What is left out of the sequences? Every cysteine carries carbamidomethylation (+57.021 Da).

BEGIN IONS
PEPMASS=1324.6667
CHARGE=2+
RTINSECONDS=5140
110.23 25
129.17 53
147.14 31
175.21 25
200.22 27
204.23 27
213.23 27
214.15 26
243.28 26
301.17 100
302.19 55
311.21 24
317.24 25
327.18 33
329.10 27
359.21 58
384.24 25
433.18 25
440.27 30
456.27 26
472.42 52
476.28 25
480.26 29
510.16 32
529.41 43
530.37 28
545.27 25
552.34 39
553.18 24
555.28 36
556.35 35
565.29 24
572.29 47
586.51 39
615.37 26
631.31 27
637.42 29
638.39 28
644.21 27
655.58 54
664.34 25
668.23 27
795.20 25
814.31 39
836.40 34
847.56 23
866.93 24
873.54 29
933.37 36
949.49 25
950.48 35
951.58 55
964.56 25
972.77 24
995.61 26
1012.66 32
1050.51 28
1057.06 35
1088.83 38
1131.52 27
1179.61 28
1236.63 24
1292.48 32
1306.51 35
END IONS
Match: SKLENMFANM[Oxidation]TEGEVHEVNIVLK
Estimated confidence: 0.65
Alternative assignments: SKLENM[Oxidation]FANMTEGEVHEVNIVLK (0.20)
Same sequence; the site is what is uncertain.
Matched peaks (top candidate):
- Imm-H, 110.23
- y1-H2O, 129.17
- y1, 147.14
- y2-NH3, 243.28
- a3, 301.17
- b3-H2O, 311.21
- b3, 329.10
- y3, 359.21
- b4-H2O, 440.27
- y4, 472.42
- b5-NH3, 555.28
- b5, 572.29
- y5, 586.51
- y7, 814.31
- y8, 951.58
- y9, 1050.51
- y10, 1179.61
- y11, 1236.63

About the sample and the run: Digestion: trypsin. Instrument: Orbitrap Fusion Lumos. Fragment masses are of low resolution, good to about 0.5 m/z.